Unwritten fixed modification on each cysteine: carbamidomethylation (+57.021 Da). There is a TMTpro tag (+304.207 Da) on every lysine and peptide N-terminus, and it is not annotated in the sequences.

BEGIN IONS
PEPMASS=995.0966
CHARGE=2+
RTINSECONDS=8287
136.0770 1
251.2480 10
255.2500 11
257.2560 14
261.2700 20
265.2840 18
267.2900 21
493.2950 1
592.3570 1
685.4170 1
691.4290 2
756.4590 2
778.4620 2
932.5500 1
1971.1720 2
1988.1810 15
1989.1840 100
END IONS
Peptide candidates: {"STVVSTAVALAAYK": "high"}
Elemental formula: C78[13C]14H155N17[15N]4O26
Precursor error: -0.8 ppm
Peak identities: 685.4170: y3 | 756.4590: y4 | 493.2950: b2 | 592.3570: b3 | 691.4290: b4 | 778.4620: b5 | 932.5500: b7-H2O | 1989.1840: precursor | 136.0770: Imm-Y

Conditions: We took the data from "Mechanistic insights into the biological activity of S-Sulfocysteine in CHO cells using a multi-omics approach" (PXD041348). organism=Cricetulus griseus. The sample: run type: fraction series; strain: CHO-K1 GS; material: cells; extract: tryptic peptides, high pH reversed-phase fraction; fraction: fraction 4. Digestion: trypsin. The instrument was timsTOF Pro.